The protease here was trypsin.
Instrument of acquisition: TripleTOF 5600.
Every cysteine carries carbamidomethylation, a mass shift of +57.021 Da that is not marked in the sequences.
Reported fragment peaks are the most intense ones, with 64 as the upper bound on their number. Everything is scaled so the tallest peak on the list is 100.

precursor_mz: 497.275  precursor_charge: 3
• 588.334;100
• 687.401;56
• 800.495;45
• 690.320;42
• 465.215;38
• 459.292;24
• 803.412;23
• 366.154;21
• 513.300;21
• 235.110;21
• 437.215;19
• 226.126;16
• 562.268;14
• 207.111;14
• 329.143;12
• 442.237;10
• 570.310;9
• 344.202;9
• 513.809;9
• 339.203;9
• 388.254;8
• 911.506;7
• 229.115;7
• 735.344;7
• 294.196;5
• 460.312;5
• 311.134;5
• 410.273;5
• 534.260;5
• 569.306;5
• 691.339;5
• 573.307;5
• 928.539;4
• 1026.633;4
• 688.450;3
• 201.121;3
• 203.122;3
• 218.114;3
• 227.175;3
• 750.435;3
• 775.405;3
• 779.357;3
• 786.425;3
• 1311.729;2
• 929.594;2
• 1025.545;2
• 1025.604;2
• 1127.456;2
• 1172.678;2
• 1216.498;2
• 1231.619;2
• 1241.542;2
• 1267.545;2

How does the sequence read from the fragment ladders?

The neutral mass calculated from the precursor m/z 497.275 and charge 3+ is 1488.803 Da.

y series, C-terminal end first, starting from the mass of water plus a proton (19.018):
y? 388.254: +369.236 = residues left unassigned
y? 459.292: +71.038 = A
y? 588.334: +129.042 = E
y? 687.401: +99.067 = V
y? 800.495: +113.094 = L/I
y? 928.539: +128.044 = Q
y? 1025.604: +97.065 = P
Step from the final y ion to the whole peptide (MH+): 464.21 = residues left unassigned

b ions: N-terminus first, starting mass one proton (1.007):
b2 235.110: +234.103 = a gap that could be A + Y, or F + S, or H + P
b3 366.154: +131.044 = M
b4 465.215: +99.061 = V
b5 562.268: +97.053 = P
b6 690.320: +128.052 = Q
b7 803.412: +113.092 = L/I

Together the steps give [gap 234.103]MVPQLVEA[gap 369.236], with each open stretch written as its mass. L stands for leucine or isoleucine, which have the same mass.

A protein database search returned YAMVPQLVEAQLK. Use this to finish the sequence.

YA accounts for the 234.103 gap (calc. 234.100).
QLK accounts for the 369.236 gap (calc. 369.238).
Its calculated mass is 1488.801 Da, and the precursor gives 1488.803.

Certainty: 0.99
Matched peaks: 207.111 a2 | 235.110 b2 | 311.134 int(EAQ-H2O) | 329.143 int(EAQ) | 339.203 int(PQL) | 344.202 y6^2 | 366.154 b3 | 388.254 y3 | 459.292 y4 | 465.215 b4 | 513.300 y9^2 | 562.268 b5 | 588.334 y5 | 687.401 y6 | 690.320 b6 | 800.495 y7 | 803.412 b7 | 911.506 y8-NH3 | 928.539 y8 | 1025.604 y9